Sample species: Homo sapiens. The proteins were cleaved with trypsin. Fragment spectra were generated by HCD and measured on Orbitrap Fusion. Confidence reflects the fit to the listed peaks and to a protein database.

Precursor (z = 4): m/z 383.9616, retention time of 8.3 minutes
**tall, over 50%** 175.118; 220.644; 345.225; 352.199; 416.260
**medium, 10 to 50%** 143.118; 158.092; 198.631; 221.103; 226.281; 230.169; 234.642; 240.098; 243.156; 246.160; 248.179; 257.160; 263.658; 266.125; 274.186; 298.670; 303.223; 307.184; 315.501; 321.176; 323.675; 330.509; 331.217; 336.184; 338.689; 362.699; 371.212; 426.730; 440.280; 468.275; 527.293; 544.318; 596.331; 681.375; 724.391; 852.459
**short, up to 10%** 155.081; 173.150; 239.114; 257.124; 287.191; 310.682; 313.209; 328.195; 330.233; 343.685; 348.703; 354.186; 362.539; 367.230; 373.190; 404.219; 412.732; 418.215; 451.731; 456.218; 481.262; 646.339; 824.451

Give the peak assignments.
175.118: y1, 274.186: y2, 345.225: y3, 416.260: y4, 544.318: y5, 681.375: y6, 331.217: b1, 468.275: b2, 234.642: b2++, 596.331: b3, 298.670: b3++, 724.391: b4, 362.699: b4++, 852.459: b5, 426.730: b5++, 330.509: b6+++, 373.190: b7+++, 158.092: y1-NH3, 257.160: y2-NH3, 328.195: y3-NH3, 527.293: y5-NH3, 354.186: b4-NH3++, 418.215: b5-NH3++, 303.223: a1, 440.280: a2, 824.451: a5, 257.124: internal QQ, 266.125: internal HQ, 230.169: intact tag

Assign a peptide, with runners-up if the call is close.
(tmt)-THQQQHQAAVR (prob. 99%)

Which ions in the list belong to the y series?
y1, y2, y3, y4, y5 and y6.

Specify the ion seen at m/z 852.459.
The peak at m/z 852.459 is the ion b5, which here means the first 5 residues (THQQQ), charge 1+.